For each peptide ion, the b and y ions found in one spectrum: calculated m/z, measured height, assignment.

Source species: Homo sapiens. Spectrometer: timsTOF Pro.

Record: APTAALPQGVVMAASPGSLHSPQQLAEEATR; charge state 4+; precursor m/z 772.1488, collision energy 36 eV
341.182 51 b_4
412.219 56 b_5
459.238 59 y_8^2
525.303 18 b_6
571.794 71 y_10^2
615.310 67 y_11^2
622.356 100 b_7
676.326 31 y_6
750.414 33 b_8
807.436 55 b_9
812.408 65 y_15^2
860.934 95 y_16^2
904.450 69 y_17^2
906.504 62 b_10
939.969 51 y_18^2
975.487 74 y_19^2
1005.573 67 b_11
1041.008 52 y_20^2
1045.527 40 y_9
1090.542 47 y_21^2
1136.613 55 b_12
1278.688 16 b_14

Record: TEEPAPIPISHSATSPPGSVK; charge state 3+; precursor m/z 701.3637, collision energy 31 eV
231.098 47 b_2
333.213 27 y_3
360.140 100 b_3
457.193 33 b_4
528.230 25 b_5
534.278 63 y_11^2
584.340 44 y_6
671.372 47 y_7
682.862 40 y_14^2
739.404 10 y_15^2
772.420 36 y_8
787.930 69 y_16^2
823.449 35 y_17^2
843.457 17 y_9
871.975 82 y_18^2
930.489 22 y_10
936.497 47 y_19^2
1067.548 28 y_11
1154.580 28 y_12
1267.664 27 y_13
1364.717 10 y_14

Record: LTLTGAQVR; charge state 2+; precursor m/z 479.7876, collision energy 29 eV
215.139 19 b_2
274.187 18 y_2
402.246 18 y_3
429.271 15 b_4
473.283 17 y_4
486.292 18 b_5
530.305 100 y_5
631.352 89 y_6
685.388 16 b_7
744.436 57 y_7
845.484 38 y_8

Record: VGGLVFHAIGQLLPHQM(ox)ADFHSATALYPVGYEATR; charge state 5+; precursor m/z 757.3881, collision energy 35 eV
347.204 24 y_3
426.271 35 b_5
446.730 48 y_8^2
476.246 95 y_4
639.310 55 y_5
653.388 59 b_13^2
696.331 100 y_6
795.400 13 y_7
818.410 13 y_15^2
892.452 13 y_8
949.458 56 y_17^2
951.541 48 b_10
1079.600 45 b_11

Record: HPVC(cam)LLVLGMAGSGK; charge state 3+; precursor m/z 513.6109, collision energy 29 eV
291.166 47 y_3
334.187 87 b_3
348.188 29 y_4
410.231 73 b_7^2
419.225 45 y_5
494.218 100 b_4
550.265 37 y_6
596.323 5 b_11^2
607.287 67 y_7
607.302 44 b_5
720.371 97 y_8
720.386 67 b_6
819.439 48 y_9
819.455 14 b_7

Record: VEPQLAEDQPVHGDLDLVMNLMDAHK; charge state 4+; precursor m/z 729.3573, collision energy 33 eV
470.236 77 y_4
480.225 74 y_8^2
601.276 34 y_5
672.333 100 b_12^2
700.844 73 b_13^2
758.357 67 b_14^2
828.403 68 y_7
872.413 16 b_16^2
928.955 65 b_17^2
959.444 38 y_8
1107.532 34 b_10

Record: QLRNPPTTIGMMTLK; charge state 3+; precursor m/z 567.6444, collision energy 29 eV
260.197 6 y_2
353.703 28 b_6^2
361.245 21 y_3
397.219 17 y_7^2
398.251 27 b_3
404.227 20 b_7^2
454.751 17 b_8^2
492.285 31 y_4
498.267 9 y_9^2
512.294 100 b_4
539.804 16 b_10^2
595.320 31 y_11^2
605.324 11 b_11^2
609.347 11 b_5
623.326 23 y_5
652.341 2 y_12^2
680.347 69 y_6
730.392 16 y_13^2
786.934 21 y_14^2
793.431 32 y_7
807.447 32 b_7
894.479 18 y_8
908.495 20 b_8
995.526 22 y_9
1021.579 4 b_9
1078.600 22 b_10
1092.579 6 y_10

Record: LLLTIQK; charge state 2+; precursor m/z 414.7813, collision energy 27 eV
227.175 49 b_2
275.171 38 y_2
388.255 82 y_3
489.303 65 y_4
602.387 100 y_5
715.471 39 y_6

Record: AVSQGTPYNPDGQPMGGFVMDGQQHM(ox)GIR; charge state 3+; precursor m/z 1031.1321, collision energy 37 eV
443.225 46 b_5
544.273 53 b_6
641.325 53 b_7
717.834 100 y_12^2
804.389 83 b_8
888.903 44 y_16^2
918.432 62 b_9
1087.482 66 y_20^2
1274.562 64 y_23^2

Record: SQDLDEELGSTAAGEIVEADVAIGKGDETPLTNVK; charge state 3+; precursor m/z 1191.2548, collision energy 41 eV
331.125 100 b_3
360.224 30 y_3
444.209 49 b_4
461.272 38 y_4
559.236 53 b_5
574.356 39 y_5
629.836 46 y_12^2
671.409 24 y_6
688.278 35 b_6
721.896 38 y_14^2
817.321 77 b_7
828.944 60 y_16^2
864.462 53 y_17^2
901.499 33 y_8
928.984 39 y_18^2
930.405 51 b_8
978.518 30 y_19^2
987.427 33 b_9
1016.526 14 y_9
1073.547 46 y_10
1074.459 16 b_10
1128.092 26 y_22^2
1163.610 22 y_23^2
1175.506 43 b_11
1199.129 30 y_24^2
1201.642 24 y_11
1258.664 19 y_12
1293.169 42 y_26^2
1317.580 35 b_13
1321.680 30 y_27^2
1378.222 33 y_28^2
1564.778 59 y_31^2